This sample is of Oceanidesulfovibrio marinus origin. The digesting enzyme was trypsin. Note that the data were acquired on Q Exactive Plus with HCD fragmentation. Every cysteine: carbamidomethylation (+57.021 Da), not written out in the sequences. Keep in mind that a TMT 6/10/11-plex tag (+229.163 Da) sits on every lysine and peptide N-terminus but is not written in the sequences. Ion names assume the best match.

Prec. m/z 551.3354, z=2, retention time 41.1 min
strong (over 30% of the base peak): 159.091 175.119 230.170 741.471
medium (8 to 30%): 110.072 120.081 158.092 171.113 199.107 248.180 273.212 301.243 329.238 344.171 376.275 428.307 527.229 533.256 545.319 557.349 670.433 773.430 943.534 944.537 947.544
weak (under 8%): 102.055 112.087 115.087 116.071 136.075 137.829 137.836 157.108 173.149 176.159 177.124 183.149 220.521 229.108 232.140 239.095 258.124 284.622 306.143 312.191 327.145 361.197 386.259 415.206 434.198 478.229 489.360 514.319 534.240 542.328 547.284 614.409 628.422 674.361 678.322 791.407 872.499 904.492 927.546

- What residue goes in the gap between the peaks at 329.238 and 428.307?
  Peak-to-peak difference 99.069; matches valine (V), residue mass 99.068.

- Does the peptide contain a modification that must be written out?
  No modification to report.

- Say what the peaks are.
  * 102.06 = imm E
* 112.09 = imm R-NH3
* 157.11 = y(1)-H2O
* 158.09 = y(1)-NH3
* 159.09 = imm W
* 175.12 = y(1)
* 230.17 = intact tag
* 258.12 = int. AW
* 301.24 = a(1)
* 329.24 = b(1)
* 344.17 = y(2)-NH3
* 361.20 = y(2)
* 415.21 = y(3)-NH3
* 428.31 = b(2)
* 542.33 = prec-H2O++
* 545.32 = y(4)
* 557.35 = b(3)
* 670.43 = b(4)
* 674.36 = y(5)
* 741.47 = b(5)
* 773.43 = y(6)
* 927.55 = b(6)

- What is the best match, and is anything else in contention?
  VVELAWR
Reliability: almost certain, 99%
Alternatives: none close

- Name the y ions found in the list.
  y1, y2, y4, y5 and y6.

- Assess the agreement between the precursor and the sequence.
  The m/z calculates to 551.3345, so the error is +1.6 ppm.